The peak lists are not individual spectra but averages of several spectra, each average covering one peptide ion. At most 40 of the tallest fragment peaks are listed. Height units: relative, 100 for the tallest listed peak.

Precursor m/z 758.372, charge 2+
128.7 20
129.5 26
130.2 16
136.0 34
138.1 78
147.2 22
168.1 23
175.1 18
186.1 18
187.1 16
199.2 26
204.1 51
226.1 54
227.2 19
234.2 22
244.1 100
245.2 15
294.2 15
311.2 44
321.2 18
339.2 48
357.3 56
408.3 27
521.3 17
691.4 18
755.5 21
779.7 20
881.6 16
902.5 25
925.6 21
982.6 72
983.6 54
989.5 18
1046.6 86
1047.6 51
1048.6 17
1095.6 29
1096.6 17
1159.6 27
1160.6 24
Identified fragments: y1 +K 147.2, y2 +S 234.2, y3 +S 321.2, y4 +S 408.3, y5 +L 521.3, y7 +SM[+15.9949] 755.5, y8 +F 902.5, y9 +S 989.5, y10 +G 1046.6, y11 +L 1159.6, b2 +EN 244.1, b3 +L 357.3, b2-H2O 226.1, b3-H2O 339.2, y10+i 1047.6, y11+i 1160.6
Ranking: {"ENLLGSFSM[+15.9949]LSSSK": "high"}
Molecular formula: C64H106N16O24S
Calculated mass: 1514.7287 Da
Intensity explained: 47%
Backbone bonds with an ion: 11 of 13

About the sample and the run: organism=Zea mays. Fragmentation method: HCD. MS2 resolution: low (0.5 m/z tolerance).